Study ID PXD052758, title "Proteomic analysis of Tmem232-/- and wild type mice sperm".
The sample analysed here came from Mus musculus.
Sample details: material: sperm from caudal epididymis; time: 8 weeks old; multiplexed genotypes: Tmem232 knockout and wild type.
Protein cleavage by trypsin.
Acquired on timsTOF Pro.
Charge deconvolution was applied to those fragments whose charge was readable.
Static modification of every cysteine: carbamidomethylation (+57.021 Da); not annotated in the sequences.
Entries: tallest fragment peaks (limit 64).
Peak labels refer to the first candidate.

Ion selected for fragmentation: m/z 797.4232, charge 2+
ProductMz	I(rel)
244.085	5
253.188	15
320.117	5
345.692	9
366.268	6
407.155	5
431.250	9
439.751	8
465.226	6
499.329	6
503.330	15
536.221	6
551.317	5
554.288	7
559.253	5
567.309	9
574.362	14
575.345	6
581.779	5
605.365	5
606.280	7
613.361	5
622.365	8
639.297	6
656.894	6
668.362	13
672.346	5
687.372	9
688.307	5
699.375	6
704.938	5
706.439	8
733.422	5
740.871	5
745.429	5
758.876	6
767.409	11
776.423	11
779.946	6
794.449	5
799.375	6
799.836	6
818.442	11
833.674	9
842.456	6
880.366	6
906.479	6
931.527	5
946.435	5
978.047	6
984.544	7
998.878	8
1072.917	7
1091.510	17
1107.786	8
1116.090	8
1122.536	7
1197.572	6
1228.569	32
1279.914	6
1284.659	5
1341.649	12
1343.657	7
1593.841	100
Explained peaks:
| m/z | ion |
|---|---|
| 253.188 | b2 |
| 366.268 | b3 |
| 503.330 | b4 |
| 574.362 | b5 |
| 606.280 | y10-NH3²⁺ |
| 776.423 | y6 |
| 818.442 | b7 |
| 931.527 | b8 |
| 984.544 | b9-H2O |
| 1091.510 | y9 |
| 1228.569 | y10 |
| 1341.649 | y11 |
| 1593.841 | parent |
First choice: [+26.0157]-LIIHADELAQMWK 0.80